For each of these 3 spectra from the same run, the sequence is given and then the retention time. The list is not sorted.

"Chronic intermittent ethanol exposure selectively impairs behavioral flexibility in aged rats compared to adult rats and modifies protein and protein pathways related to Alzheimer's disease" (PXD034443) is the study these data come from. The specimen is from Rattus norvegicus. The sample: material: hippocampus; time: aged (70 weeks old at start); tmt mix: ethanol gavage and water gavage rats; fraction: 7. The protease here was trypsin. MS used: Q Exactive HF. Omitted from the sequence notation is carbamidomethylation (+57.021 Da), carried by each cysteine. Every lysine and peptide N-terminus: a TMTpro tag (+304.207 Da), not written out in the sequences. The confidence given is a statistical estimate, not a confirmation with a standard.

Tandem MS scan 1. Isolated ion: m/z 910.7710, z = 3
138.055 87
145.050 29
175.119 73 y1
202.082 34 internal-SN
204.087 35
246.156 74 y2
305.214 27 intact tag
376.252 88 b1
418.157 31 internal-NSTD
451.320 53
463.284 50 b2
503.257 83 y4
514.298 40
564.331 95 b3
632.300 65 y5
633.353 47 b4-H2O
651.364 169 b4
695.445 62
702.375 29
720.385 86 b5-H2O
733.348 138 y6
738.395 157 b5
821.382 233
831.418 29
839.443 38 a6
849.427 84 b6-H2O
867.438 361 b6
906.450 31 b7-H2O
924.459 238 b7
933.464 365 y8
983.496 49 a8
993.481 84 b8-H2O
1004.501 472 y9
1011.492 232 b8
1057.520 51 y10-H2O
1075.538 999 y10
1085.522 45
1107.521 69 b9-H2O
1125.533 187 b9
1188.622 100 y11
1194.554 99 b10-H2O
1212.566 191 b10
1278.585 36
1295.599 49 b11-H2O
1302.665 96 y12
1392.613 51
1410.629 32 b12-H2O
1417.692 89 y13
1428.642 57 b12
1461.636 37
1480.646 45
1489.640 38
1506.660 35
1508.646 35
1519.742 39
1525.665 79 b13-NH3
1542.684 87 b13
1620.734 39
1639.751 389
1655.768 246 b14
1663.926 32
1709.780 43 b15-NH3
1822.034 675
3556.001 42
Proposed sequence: ASTSSEGSNSTDNIAALSTEQEAR
Confidence in the match: secure
Elution time: 48.5 minutes

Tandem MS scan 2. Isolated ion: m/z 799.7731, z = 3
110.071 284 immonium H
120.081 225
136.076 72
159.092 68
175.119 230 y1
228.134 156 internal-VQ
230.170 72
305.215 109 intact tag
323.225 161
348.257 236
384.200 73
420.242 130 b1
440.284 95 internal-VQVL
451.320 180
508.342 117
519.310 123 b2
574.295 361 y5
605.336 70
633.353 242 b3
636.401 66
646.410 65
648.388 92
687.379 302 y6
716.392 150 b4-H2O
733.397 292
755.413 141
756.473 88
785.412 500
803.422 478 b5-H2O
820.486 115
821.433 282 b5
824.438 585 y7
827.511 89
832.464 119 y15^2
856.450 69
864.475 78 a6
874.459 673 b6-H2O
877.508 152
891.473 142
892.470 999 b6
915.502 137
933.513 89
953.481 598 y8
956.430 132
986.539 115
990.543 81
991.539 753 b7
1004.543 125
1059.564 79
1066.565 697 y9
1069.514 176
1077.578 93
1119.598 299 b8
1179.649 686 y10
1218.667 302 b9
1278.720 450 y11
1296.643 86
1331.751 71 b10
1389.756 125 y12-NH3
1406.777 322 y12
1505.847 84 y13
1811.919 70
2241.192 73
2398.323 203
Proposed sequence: DVNTSAVQVLIEHIGNLDR
Confidence in the match: secure
Elution time: 93.4 minutes

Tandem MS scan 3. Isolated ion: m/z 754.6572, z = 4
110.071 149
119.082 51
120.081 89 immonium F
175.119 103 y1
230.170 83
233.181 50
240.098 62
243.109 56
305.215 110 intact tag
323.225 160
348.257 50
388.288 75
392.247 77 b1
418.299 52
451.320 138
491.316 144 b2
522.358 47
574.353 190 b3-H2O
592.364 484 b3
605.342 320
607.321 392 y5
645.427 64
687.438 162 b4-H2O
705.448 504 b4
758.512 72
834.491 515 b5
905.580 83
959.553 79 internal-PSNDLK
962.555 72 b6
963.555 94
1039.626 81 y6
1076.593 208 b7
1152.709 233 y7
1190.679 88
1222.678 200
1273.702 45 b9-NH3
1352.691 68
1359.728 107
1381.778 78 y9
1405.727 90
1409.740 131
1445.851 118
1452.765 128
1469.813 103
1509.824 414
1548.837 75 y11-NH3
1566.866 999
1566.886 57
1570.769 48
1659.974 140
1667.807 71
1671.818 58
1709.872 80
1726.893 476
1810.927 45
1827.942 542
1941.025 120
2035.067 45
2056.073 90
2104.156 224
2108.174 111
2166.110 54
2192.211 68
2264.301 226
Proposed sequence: SVTLEQNLTCPSNDLKPFTSR
Confidence in the match: secure
Elution time: 72.7 minutes